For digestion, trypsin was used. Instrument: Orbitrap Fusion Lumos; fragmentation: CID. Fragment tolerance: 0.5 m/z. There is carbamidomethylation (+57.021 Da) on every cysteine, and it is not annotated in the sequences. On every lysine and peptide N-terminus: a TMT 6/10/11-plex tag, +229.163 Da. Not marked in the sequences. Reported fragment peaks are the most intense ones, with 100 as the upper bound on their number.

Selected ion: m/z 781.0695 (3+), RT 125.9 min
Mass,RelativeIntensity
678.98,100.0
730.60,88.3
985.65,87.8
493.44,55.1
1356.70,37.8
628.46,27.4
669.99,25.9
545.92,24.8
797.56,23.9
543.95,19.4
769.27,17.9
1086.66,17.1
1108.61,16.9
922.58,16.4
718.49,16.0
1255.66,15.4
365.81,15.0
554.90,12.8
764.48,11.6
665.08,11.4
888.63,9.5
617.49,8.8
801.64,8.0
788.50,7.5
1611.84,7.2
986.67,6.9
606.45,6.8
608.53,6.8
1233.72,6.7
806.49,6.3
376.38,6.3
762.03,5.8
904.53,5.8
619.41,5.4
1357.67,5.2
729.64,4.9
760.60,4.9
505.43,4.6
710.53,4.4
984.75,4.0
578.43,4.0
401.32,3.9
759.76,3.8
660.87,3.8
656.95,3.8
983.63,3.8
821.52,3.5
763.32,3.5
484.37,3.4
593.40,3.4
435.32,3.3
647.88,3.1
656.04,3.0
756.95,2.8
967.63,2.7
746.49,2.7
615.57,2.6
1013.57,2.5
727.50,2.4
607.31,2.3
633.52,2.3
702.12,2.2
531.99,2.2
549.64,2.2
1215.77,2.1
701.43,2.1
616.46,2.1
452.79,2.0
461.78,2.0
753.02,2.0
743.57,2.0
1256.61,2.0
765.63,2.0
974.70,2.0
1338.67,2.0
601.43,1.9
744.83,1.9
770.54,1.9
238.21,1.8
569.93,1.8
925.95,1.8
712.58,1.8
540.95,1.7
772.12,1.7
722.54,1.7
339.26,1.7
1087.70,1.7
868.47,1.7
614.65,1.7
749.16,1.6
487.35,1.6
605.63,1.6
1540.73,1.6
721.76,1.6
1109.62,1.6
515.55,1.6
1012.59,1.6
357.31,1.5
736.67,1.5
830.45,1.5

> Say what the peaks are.
* 678.98 = b10++
* 730.60 = y4
* 985.65 = y7
* 493.44 = y7++
* 1356.70 = b10
* 628.46 = b9++
* 669.99 = b10-H2O++
* 545.92 = b8-H2O++
* 797.56 = b13-H2O++
* 543.95 = y8++
* 1086.66 = y8
* 1108.61 = b8
* 922.58 = b7
* 718.49 = b11-H2O++
* 1255.66 = b9
* 365.81 = y4++
* 554.90 = b8++
* 764.48 = b5
* 888.63 = y6
* 617.49 = y9++
* 801.64 = y5
* 1611.84 = b13
* 986.67 = y7 13C
* 608.53 = y9-H2O++
* 1233.72 = y9
* 806.49 = b13++
* 376.38 = y1
* 762.03 = b12-H2O++
* 904.53 = b7-H2O
* 619.41 = b9-H2O++
* 1357.67 = b10 13C
* 505.43 = y2
* 710.53 = y10++
* 578.43 = b3
* 983.63 = b16++
* 821.52 = b6
* 967.63 = y7-H2O
* 746.49 = b5-H2O
* 727.50 = b11++
* 633.52 = y3
* 1215.77 = y9-H2O
* 701.43 = y10-H2O++
* 1256.61 = b9 13C
* 765.63 = b5 13C
* 1087.70 = y8 13C
* 1109.62 = b8 13C

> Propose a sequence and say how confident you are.
STCSVGTWFTPSAPQEK
Confidence: very high, 99%

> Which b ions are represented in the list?
b3, b5, b6, b7, b8, b9, b10, b11, b13 and b16.

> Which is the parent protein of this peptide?
Sperm-associated antigen 5 (SPAG5, Q96R06), residues 380 to 396.